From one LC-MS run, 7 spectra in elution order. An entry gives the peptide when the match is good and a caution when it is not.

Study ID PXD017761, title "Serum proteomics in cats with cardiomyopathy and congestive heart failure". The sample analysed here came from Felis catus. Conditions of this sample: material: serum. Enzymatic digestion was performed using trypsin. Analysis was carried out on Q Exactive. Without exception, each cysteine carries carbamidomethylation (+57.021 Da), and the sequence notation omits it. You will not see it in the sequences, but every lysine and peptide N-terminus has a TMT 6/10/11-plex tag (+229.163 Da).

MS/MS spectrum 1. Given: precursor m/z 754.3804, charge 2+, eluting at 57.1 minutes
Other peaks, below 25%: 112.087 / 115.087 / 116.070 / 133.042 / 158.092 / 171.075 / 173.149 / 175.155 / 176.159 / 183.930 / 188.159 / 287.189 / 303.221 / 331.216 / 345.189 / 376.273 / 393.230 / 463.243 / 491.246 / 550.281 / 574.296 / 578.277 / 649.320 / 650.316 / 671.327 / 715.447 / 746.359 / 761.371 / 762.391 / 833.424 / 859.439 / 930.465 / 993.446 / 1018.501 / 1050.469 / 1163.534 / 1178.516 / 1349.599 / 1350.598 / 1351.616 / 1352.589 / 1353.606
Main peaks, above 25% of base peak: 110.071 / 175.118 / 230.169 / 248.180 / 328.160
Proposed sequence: TCSAIACGIP[Oxidation]GR
Estimated confidence: likely
Marked peaks:
- y1, 175.118
- y3, 345.189
- y7, 746.359
- y8, 859.439
- y9, 930.465
- b1, 331.216
- b2, 491.246
- b3, 578.277
- b4, 649.320
- b5, 762.391
- b6, 833.424
- b7, 993.446
- b8, 1050.469
- y1-NH3, 158.092
- y3-NH3, 328.160
- a1, 303.221
- a2, 463.243
- a3, 550.281
- Imm-R-NH3, 112.087
- Imm-C(cam), 133.042
- cleaved tag, 230.169

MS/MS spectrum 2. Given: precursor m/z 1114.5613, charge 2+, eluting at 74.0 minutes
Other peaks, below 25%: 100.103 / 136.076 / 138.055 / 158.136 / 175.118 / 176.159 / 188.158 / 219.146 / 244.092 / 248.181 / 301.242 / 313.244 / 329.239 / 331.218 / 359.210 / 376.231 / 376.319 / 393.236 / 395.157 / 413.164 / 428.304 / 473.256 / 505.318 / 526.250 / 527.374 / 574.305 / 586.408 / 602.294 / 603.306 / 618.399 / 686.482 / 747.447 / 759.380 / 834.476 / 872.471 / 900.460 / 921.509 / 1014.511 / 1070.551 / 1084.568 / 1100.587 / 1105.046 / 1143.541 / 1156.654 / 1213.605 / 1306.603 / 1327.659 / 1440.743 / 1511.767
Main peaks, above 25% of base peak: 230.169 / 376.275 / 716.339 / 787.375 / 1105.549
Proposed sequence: ENENAINEYSSELEK as its M+1 isotope
Estimated confidence: near certain
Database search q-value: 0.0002
Marked peaks:
- y1, 376.275
- y2, 505.318
- y3, 618.399
- y4, 747.447
- y5, 834.476
- y6, 921.509
- y7, 1084.568
- y8, 1213.605
- y9, 1327.659
- y10, 1440.743
- y11, 1511.767
- b1, 359.210
- b2, 473.256
- b3, 602.294
- b4, 716.339
- b5, 787.375
- b6, 900.460
- b7, 1014.511
- b8, 1143.541
- b9, 1306.603
- a1, 331.218
- a3, 574.305
- a5, 759.380
- a6, 872.471
- p-H2O++, 1105.046
- p-NH3++, 1105.549
- int NE, 244.092
- Imm-Y, 136.076
- cleaved tag, 230.169

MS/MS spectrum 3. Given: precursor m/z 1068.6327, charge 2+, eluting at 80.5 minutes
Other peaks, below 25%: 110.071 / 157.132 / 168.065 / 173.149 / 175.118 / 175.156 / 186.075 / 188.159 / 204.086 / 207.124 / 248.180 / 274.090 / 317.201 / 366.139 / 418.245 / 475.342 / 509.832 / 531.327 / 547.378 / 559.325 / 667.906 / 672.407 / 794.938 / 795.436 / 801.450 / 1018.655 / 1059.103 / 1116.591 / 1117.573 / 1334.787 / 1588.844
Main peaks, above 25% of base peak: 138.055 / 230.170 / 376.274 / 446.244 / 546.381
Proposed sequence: SELLESLDKDAVK as its M+2 isotope
Estimated confidence: near certain
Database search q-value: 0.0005
Marked peaks:
- y1, 376.274
- y2, 475.342
- y3, 546.381
- y5, 1018.655
- b1, 317.201
- b2, 446.244
- b3, 559.325
- b4, 672.407
- b5, 801.450
- b8, 1116.591
- b10++, 794.938
- a2, 418.245
- a3, 531.327
- p-NH3++, 1059.103
- cleaved tag, 230.170
- b10++ isotope, 795.436

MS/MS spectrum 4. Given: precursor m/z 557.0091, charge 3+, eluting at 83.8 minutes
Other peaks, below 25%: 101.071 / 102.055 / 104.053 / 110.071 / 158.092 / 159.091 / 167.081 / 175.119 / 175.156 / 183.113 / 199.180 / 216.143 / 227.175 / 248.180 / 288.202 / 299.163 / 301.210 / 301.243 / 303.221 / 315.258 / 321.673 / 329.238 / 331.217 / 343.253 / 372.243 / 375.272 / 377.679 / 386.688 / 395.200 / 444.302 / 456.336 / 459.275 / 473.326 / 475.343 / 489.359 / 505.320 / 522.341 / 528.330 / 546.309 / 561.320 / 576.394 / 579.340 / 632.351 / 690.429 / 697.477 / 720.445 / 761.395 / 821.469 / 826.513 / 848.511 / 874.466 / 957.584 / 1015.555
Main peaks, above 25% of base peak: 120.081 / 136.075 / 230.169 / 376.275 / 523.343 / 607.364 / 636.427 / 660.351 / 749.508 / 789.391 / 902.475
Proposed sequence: AASSRLAAIPAALAR as its M+1 isotope
Estimated confidence: long shot
Marked peaks:
- y1, 175.119
- b1, 301.210
- b2, 372.243
- b3, 459.275
- b4, 546.309
- b8, 957.584
- y1-NH3, 158.092
- cleaved tag, 230.169

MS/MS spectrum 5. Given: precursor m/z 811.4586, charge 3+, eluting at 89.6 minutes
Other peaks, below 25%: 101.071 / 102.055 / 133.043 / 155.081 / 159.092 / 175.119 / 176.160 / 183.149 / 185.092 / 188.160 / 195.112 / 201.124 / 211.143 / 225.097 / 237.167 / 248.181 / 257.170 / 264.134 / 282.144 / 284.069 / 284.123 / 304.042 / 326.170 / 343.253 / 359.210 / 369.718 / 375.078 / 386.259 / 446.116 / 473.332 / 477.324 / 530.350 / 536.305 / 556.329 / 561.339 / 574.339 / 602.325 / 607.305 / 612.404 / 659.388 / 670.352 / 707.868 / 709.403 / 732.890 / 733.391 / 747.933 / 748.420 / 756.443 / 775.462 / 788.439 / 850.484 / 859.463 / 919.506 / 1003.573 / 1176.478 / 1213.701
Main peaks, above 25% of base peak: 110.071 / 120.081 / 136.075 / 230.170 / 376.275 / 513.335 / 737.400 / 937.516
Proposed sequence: GVSTYLSPPSPLDLYVHK as its M+1 isotope
Estimated confidence: near certain
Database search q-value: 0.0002
Marked peaks:
- y1, 376.275
- y2, 513.335
- y2++, 257.170
- y3, 612.404
- y4, 775.462
- y6, 1003.573
- y8, 1213.701
- y11++, 747.933
- b2, 386.259
- b4, 574.339
- b5, 737.400
- b6, 850.484
- b7, 937.516
- b4-H2O, 556.329
- b7-H2O, 919.506
- a5, 709.403
- int PL-CO, 183.149
- int SP, 185.092
- int PP, 195.112
- int LS, 201.124
- int PL, 211.143
- int SPP-H2O, 264.134
- int SPP, 282.144
- int PLD, 326.170
- int PPSPLD, 607.305
- Imm-H, 110.071
- Imm-Y, 136.075
- cleaved tag, 230.170

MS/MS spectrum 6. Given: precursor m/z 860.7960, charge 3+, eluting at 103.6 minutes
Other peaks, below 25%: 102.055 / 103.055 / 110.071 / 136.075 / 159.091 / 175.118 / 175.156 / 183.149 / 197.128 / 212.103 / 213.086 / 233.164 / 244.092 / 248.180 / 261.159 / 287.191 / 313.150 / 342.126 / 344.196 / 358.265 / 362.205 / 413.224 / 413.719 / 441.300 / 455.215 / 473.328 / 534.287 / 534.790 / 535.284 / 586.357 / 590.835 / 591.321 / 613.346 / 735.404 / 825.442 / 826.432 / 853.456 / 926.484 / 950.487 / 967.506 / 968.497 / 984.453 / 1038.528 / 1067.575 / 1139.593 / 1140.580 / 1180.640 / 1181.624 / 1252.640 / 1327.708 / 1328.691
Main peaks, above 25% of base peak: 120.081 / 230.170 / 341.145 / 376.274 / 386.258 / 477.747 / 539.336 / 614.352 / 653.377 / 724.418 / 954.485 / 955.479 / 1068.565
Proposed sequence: GVPMPNELIFITANEANYK as its M+1 isotope
Estimated confidence: long shot
Lower-ranked matches: GVPMPN[Deamidated]ELIFITANEANYK, long shot
Marked peaks (top candidate):
- y1, 376.274
- y2, 539.336
- y3, 653.377
- y4, 724.418
- y5, 853.456
- y6, 967.506
- y7, 1038.528
- y8, 1139.593
- b1, 287.191
- b2, 386.258
- b4, 614.352
- b6, 825.442
- b7, 954.485
- b8, 1067.575
- b9, 1180.640
- b10, 1327.708
- y6-NH3, 950.487
- y14-NH3++, 926.484
- a2, 358.265
- a4, 586.357
- int VP, 197.128
- int PN, 212.103
- int IF-CO, 233.164
- int NE, 244.092
- int IF, 261.159
- int PNE, 341.145
- int FIT-H2O, 344.196
- int FIT, 362.205
- Imm-E, 102.055
- Imm-F, 120.081
- Imm-Y, 136.075
- cleaved tag, 230.170

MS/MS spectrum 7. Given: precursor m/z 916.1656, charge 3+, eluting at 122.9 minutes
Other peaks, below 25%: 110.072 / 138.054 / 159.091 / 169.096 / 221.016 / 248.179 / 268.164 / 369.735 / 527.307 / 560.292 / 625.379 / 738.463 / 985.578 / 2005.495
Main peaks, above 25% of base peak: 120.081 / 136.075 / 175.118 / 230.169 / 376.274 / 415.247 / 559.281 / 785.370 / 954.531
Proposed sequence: ANPLLTDVVTYLVALM[Oxidation]PEPSAER as its M+2 isotope
Estimated confidence: very likely
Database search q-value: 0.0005
Marked peaks:
- y1, 175.118
- y5, 559.281
- y7, 785.370
- b2, 415.247
- b4, 625.379
- b5, 738.463
- b7, 954.531
- Imm-Y, 136.075
- cleaved tag, 230.169